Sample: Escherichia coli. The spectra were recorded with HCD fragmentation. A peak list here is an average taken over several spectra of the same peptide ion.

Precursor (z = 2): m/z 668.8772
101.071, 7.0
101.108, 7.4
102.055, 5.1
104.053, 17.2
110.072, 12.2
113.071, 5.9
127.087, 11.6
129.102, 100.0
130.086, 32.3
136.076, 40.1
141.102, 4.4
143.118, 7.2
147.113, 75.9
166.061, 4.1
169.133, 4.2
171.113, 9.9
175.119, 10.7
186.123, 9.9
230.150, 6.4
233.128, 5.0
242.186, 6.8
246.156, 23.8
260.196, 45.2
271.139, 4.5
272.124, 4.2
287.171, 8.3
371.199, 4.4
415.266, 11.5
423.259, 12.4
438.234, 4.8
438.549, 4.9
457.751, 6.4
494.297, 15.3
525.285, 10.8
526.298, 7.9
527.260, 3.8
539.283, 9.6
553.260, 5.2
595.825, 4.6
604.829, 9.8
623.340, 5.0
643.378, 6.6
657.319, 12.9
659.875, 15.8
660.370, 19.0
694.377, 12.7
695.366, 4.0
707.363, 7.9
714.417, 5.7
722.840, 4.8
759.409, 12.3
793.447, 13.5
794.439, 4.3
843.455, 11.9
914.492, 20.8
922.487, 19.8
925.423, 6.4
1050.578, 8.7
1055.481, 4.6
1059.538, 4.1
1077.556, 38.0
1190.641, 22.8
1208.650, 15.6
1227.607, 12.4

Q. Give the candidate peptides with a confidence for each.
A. KGTKEVAEAYLK (99%)

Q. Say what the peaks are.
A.
* 147.113 = y1
* 260.196 = y2
* 423.259 = y3
* 494.297 = y4
* 623.340 = y5
* 694.377 = y6
* 793.447 = y7
* 922.487 = y8
* 1050.578 = y9
* 1208.650 = y11
* 604.829 = y11++
* 186.123 = b2
* 287.171 = b3
* 415.266 = b4
* 643.378 = b6
* 714.417 = b7
* 843.455 = b8
* 914.492 = b9
* 457.751 = b9++
* 1077.556 = b10
* 539.283 = b10++
* 1190.641 = b11
* 595.825 = b11++
* 129.102 = y1-H2O
* 130.086 = y1-NH3
* 242.186 = y2-H2O
* 526.298 = b5-H2O
* 1059.538 = b10-H2O
* 101.108 = a1
* 659.875 = parent-H2O++
* 660.370 = parent-NH3++
* 143.118 = internal VA-CO
* 171.113 = internal VA
* 230.150 = internal TK
* 272.124 = internal AEA
* 102.055 = imm E
* 136.076 = imm Y
* 794.439 = y7 13C